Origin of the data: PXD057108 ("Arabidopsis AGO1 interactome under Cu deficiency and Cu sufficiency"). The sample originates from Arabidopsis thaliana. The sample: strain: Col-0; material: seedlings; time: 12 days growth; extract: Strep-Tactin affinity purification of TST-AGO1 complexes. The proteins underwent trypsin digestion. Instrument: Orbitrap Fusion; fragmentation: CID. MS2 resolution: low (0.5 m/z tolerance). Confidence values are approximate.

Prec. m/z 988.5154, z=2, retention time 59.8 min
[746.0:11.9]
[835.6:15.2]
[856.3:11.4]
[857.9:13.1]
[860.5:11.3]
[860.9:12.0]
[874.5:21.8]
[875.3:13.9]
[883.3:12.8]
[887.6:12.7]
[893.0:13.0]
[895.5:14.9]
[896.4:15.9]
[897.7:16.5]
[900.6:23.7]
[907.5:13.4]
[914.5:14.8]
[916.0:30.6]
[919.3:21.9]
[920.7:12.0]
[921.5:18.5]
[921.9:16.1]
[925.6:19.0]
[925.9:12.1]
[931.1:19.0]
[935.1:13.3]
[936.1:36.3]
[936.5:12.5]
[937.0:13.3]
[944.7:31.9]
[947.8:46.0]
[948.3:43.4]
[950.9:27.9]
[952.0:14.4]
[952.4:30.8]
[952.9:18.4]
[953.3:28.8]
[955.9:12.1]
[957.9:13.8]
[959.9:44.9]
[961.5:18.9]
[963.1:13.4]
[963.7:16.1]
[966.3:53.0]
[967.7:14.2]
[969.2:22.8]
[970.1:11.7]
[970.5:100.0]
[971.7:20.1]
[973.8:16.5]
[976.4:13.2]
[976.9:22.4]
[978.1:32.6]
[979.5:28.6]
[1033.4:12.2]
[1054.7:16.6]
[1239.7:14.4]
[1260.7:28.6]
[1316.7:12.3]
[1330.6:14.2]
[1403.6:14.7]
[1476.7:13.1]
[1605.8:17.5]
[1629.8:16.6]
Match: VSALESESSDLRELLAEK, 0.90
Modifications: none; Formula: C83H142N22O33; Monoisotopic mass: 1975.0110 Da; Matched intensity: 10%; Bond coverage: 6 of 17; Measured neutral mass: 1975.016 Da; Order taken from the database: V1-S2, A3-L4, S6-E7, S8-E13, A16-K18
Peaks accounted for:
mz,ion
1260.7,y11
1476.7,y13
1605.8,y14
895.5,y16(2+)
1403.6,b13
1629.8,b15
979.5,precursor-18(2+)